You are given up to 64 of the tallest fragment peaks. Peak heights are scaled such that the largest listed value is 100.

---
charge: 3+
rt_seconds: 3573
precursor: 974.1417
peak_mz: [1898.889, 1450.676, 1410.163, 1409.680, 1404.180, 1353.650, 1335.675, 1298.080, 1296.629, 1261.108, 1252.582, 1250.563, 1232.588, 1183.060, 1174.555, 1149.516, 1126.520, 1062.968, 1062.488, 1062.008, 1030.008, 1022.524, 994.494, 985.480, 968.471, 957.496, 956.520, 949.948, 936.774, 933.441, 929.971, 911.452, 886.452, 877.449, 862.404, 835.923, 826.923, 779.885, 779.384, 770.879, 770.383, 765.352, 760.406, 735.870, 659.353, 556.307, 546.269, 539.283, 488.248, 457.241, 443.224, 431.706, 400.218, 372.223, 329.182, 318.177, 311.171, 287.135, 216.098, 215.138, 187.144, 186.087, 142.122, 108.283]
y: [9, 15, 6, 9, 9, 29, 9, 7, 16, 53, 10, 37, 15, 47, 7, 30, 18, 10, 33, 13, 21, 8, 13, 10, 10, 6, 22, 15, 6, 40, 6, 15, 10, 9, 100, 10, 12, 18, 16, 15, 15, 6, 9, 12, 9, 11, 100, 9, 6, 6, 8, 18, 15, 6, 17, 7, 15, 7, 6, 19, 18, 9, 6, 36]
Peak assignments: y4 488.248, y6 765.352, y7 862.404, y7++ 431.706, y8 933.441, y9 1062.488, y10 1149.516, y11 1250.563, y13 1450.676, y17 1898.889, y17++ 949.948, y19++ 1062.008, y20++ 1126.520, y21++ 1183.060, y22++ 1232.588, y23++ 1261.108, y24++ 1296.629, y25++ 1353.650, y26++ 1404.180, b2 215.138, b3 329.182, b4 400.218, b5 457.241, b6 556.307, b10 1022.524, b14++ 735.870, b15++ 779.384, b16++ 835.923, b17++ 886.452, b18++ 929.971, b19++ 994.494, b20++ 1030.008, y21-NH3++ 1174.555, y23-NH3++ 1252.582, b3-H2O 311.171, b6-NH3 539.283, b15-H2O++ 770.383, b15-NH3++ 770.879, b16-H2O++ 826.923, b17-H2O++ 877.449, b19-H2O++ 985.480, a2 187.144, a4 372.223, precursor-NH3+++ 968.471, internal NA 186.087, internal TN 216.098, internal TNA 287.135, b15++ isotope 779.885
Call: ITNAGVLESHPHDVSITSEAPNYSRPE - 99%
PTMs: none; Theoretical neutral mass: 2919.3999 Da; Intensity explained: 76%; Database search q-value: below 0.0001; From protein: Inosine-5'-monophosphate dehydrogenase (guaB, A0A3E4KQ92); Protein positions: 465-491

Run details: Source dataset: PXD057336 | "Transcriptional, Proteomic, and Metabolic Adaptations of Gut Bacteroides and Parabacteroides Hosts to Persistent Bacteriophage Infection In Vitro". The digesting enzyme was trypsin. Instrument: Orbitrap Exploris 480 (fragmentation by HCD).